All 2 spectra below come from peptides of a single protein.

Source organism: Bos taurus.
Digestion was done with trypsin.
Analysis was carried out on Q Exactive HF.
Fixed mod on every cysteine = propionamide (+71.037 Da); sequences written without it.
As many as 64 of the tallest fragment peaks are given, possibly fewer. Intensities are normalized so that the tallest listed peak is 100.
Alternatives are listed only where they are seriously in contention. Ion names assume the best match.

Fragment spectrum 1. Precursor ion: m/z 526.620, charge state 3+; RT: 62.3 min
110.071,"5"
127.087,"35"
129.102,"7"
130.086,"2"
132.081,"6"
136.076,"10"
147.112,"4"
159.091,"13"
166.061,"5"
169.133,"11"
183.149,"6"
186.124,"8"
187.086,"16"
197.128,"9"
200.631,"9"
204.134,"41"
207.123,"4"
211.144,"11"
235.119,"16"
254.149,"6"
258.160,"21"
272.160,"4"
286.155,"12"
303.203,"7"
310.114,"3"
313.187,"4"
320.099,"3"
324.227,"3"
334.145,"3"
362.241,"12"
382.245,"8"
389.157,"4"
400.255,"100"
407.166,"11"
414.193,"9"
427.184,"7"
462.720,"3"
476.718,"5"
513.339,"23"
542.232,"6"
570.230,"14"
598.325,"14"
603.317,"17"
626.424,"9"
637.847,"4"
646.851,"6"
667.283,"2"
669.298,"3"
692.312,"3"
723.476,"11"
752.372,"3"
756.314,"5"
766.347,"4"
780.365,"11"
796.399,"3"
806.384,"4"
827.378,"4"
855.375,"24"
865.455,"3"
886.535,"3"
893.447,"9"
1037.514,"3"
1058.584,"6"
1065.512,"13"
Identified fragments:
  147.112 y1
  204.134 y2
  303.203 y3
  400.255 y4
  200.631 y4(2+)
  513.339 y5
  626.424 y6
  723.476 y7
  362.241 y7(2+)
  886.535 y8
  1058.584 y10
  598.325 y11(2+)
  646.851 y12(2+)
  286.155 b2
  692.312 b6
  855.375 b7
  476.718 b8(2+)
  1065.512 b9
  129.102 y1-H2O
  130.086 y1-NH3
  186.124 y2-H2O
  382.245 y4-H2O
  637.847 y12-H2O(2+)
  258.160 a2
  827.378 a7
  1037.514 a9
  169.133 int PV-CO
  183.149 int PL-CO
  197.128 int PV
  207.123 int PH-CO
  211.144 int PL
  235.119 int PH
  254.149 int PVG
  310.114 int HGD
  324.227 int PLI
  407.166 int PHGD
  570.230 int PHGDY
  667.283 int PHGDYP
  110.071 imm(H)
  136.076 imm(Y)
  159.091 imm(W)
Top hit: VWPHGDYPLIPVGK, almost certain

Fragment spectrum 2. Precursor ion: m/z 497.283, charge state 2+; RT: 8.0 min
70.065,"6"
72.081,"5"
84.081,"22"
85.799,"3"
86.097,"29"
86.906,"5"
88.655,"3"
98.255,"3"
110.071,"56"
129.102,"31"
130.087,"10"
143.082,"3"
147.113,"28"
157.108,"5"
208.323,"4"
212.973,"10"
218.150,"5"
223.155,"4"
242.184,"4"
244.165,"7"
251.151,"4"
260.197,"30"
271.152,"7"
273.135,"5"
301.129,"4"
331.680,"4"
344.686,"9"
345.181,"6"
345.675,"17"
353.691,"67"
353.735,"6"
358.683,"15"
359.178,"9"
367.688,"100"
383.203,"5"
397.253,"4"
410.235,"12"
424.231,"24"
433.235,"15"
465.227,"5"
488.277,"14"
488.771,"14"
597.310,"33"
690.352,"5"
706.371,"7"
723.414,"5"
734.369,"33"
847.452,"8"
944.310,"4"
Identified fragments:
  147.113 y1
  260.197 y2
  397.253 y3
  723.414 y6
  271.152 b2
  597.310 b5
  734.369 b6
  367.688 b6(2+)
  847.452 b7
  424.231 b7(2+)
  129.102 y1-H2O
  130.087 y1-NH3
  242.184 y2-H2O
  358.683 b6-H2O(2+)
  359.178 b6-NH3(2+)
  706.371 a6
  488.277 parent-H2O(2+)
  488.771 parent-NH3(2+)
  223.155 int HL-CO
  251.151 int HL
  70.065 imm(P)
  84.081 imm(K-NH3)
  86.097 imm(L/I)
  110.071 imm(H)
Top hit: RNPQTHLK, highly likely

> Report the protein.
Catalase (CAT, P00432).

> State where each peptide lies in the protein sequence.
RNPQTHLK (170-177), VWPHGDYPLIPVGK (302-315).

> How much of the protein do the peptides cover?
They cover 4% of the protein, 22 of its 527 residues.